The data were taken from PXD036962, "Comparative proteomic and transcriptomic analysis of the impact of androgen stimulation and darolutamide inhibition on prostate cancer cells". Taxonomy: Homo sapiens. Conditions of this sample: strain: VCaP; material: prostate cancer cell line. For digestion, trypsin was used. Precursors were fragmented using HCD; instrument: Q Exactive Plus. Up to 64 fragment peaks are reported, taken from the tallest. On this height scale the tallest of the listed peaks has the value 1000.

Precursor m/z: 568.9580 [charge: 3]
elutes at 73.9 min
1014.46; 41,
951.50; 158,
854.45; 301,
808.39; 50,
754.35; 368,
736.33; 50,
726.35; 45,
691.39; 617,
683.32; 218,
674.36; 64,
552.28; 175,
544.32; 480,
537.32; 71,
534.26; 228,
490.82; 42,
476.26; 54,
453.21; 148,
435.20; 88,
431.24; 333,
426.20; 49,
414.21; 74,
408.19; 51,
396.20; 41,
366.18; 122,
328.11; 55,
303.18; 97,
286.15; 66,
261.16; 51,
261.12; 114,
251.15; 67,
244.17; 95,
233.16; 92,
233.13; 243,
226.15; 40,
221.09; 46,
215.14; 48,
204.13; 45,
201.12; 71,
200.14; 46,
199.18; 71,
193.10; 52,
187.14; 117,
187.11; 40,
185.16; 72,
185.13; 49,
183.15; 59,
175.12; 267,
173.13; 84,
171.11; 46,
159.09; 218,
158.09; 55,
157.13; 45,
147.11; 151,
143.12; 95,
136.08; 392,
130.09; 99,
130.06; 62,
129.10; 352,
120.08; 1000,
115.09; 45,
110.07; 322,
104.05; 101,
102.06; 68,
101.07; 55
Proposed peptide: DLHSVMAPYFLQQR
Probability correct: 0.99
Mods: none | Theoretical neutral mass: 1703.8454 Da | Mass error: +4.0 ppm | Matched intensity: 74% | Cleavages seen: 11 of 13 | Source protein: Polyamine-modulated factor 1 (PMF1, Q6P1K2) | Taxon: Homo sapiens
Ion assignments: {"175.12": "y1+", "303.18": "y2+", "431.24": "y3+", "544.32": "y4+", "691.39": "y5+", "854.45": "y6+", "951.50": "y7+", "476.26": "y7++", "366.18": "b3+", "453.21": "b4+", "552.28": "b5+", "683.32": "b6+", "754.35": "b7+", "426.20": "b8++", "1014.46": "b9+", "158.09": "y1-NH3+", "286.15": "y2-NH3+", "414.21": "y3-NH3+", "674.36": "y5-NH3+", "435.20": "b4-H2O+", "534.26": "b5-H2O+", "201.12": "a2+", "726.35": "a7+", "187.11": "internal-SV", "233.13": "internal-PY-CO", "233.16": "internal-FL-CO", "251.15": "internal-LH", "261.12": "internal-PY", "261.16": "internal-FL", "408.19": "internal-PYF", "101.07": "imm Q", "104.05": "imm M", "110.07": "imm H", "120.08": "imm F", "136.08": "imm Y"}